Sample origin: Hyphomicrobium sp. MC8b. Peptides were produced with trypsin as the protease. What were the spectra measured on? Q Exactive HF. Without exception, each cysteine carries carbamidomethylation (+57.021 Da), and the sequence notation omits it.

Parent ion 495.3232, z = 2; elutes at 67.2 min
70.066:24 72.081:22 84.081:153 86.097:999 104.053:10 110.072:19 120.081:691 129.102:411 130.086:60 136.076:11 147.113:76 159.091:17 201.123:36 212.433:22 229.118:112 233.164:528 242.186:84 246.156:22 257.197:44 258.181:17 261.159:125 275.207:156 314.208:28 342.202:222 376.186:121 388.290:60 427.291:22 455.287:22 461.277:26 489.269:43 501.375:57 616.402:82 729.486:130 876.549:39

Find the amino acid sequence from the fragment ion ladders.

The uncharged mass of the precursor at m/z 495.3232 (2+) is 988.632 Da.

y ladder as read from the C-terminus, with water plus a proton (19.018) as the base:
y1 147.113: +128.095 = K
y2 275.207: +128.094 = K
y3 388.290: +113.083 = L/I
y4 501.375: +113.085 = L/I
y5 616.402: +115.027 = D
y6 729.486: +113.084 = L/I
y7 876.549: +147.063 = F
Delta (MH+ - last y): 113.09 = L/I

The b ladder begins at 1.007 (a proton) and is read from the N-terminus:
b2 261.159: +260.152 = a gap, perhaps F + L/I
b4 489.269: +228.110 = a gap, perhaps D + L/I, or E + V, or M + P

The spectrum is assigned to LFLDLLKK, calculated mass 988.632 Da. The ladders do not distinguish L from I.

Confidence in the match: secure
Labelled peaks:
| m/z | ion |
|---|---|
| 84.081 | immonium K-NH3 |
| 86.097 | immonium L/I |
| 120.081 | immonium F |
| 129.102 | y1-H2O |
| 130.086 | y1-NH3 |
| 147.113 | y1 |
| 201.123 | int(LD-CO) |
| 229.118 | int(LD) |
| 233.164 | a2 |
| 242.186 | int(LK) |
| 257.197 | y2-H2O |
| 258.181 | y2-NH3 |
| 261.159 | b2 |
| 275.207 | y2 |
| 342.202 | int(LDL) |
| 376.186 | int(FLD) |
| 388.290 | y3 |
| 455.287 | int(LDLL) |
| 461.277 | a4 |
| 489.269 | b4 |
| 501.375 | y4 |
| 616.402 | y5 |
| 729.486 | y6 |
| 876.549 | y7 |